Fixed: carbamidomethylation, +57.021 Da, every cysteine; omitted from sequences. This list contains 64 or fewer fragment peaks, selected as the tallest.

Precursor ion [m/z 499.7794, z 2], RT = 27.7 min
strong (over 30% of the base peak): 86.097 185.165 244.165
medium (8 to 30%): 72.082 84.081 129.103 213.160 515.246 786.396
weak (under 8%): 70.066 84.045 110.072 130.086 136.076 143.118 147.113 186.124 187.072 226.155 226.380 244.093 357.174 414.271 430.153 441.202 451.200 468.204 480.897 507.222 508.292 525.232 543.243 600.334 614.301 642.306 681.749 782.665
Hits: {"LVGEGEGIPK": 0.99}
Mods: none
Formula: C44H75N11O15
Explained intensity: 89%
Labelled peaks:
mz,ion
70.066,Imm-P
72.082,Imm-V
84.045,Imm-E-H2O
84.081,Imm-K-NH3
86.097,Imm-L/I
129.103,y1-H2O
130.086,y1-NH3
147.113,y1
185.165,a2
187.072,int. GE
213.160,b2
226.155,y2-H2O
244.093,int. GEG
244.165,y2
357.174,int. GEGI
414.271,y4
600.334,y6
642.306,b7
786.396,y8

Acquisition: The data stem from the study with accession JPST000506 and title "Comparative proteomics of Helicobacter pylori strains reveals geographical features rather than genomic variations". Recorded for this sample: organism: Helicobacter pylori. Protease: trypsin.